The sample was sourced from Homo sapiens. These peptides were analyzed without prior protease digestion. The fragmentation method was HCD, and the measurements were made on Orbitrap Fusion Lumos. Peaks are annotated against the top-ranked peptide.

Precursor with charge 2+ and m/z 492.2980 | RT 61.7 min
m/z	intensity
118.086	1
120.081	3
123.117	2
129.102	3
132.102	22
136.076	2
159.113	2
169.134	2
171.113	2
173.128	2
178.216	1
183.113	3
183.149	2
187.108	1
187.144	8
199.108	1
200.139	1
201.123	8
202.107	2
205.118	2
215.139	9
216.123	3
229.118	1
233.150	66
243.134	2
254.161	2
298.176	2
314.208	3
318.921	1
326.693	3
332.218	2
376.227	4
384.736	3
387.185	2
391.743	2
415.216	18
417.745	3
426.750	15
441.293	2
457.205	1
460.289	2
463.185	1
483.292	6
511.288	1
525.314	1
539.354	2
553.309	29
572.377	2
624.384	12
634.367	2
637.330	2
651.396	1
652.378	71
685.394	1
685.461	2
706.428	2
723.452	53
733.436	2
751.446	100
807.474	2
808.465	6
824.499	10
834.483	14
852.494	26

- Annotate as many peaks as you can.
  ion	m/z
y1	132.102
y2	233.150
y3	332.218
b2	254.161
b5	553.309
b6	652.378
b6(2+)	326.693
b7	751.446
b7(2+)	376.227
b8	852.494
b8(2+)	426.750
y2-18	215.139
y3-18	314.208
b6-18	634.367
b7-18	733.436
b8-18	834.483
b8-18(2+)	417.745
a5	525.314
a6	624.384
a7	723.452
a8	824.499
precursor-18(2+)	483.292
int(LG)	171.113
int(VT-28)	173.128
int(VT-18)	183.113
int(VT)	201.123
int(EV)	229.118

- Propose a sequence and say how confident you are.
  RPLGEVVTL
Match confidence: very high

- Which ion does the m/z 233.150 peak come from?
  The ion at m/z 233.150 is y2, corresponding to the last 2 residues (TL), charge 1+.